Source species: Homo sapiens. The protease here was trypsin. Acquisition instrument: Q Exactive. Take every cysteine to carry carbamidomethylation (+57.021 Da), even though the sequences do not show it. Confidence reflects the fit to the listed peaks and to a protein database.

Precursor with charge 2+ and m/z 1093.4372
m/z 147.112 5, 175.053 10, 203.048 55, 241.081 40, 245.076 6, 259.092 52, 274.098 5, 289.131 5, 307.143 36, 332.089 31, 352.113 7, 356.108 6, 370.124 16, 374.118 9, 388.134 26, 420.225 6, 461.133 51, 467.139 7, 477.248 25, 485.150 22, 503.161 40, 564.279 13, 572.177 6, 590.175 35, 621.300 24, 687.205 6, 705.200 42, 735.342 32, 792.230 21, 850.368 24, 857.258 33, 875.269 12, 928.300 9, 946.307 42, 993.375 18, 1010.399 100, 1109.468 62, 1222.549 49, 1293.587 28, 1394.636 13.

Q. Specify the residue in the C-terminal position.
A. Lysine, i.e. K.

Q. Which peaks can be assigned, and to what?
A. y1 147.112; y2 307.143; y3 420.225; y4 477.248; y5 564.279; y6 621.300; y7 735.342; y8 850.368; y9 1010.399; y10 1109.468; y11 1222.549; y12 1293.587; y13 1394.636; b1 203.048; b2 332.089; b3 461.133; b4 590.175; b5 705.200; b6 792.230; y2-H2O 289.131; y9-NH3 993.375; b7-H2O 875.269; b8-H2O 946.307; a1 175.053; internal EE-H2O 241.081; internal ED 245.076; internal EE 259.092; internal EED-H2O 356.108; internal EEE-H2O 370.124; internal EED 374.118; internal EEE 388.134; internal EEED 503.161

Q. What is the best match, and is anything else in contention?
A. [Acetyl]-CEEEDSTALVCDNGSGLCK (confidence 0.99)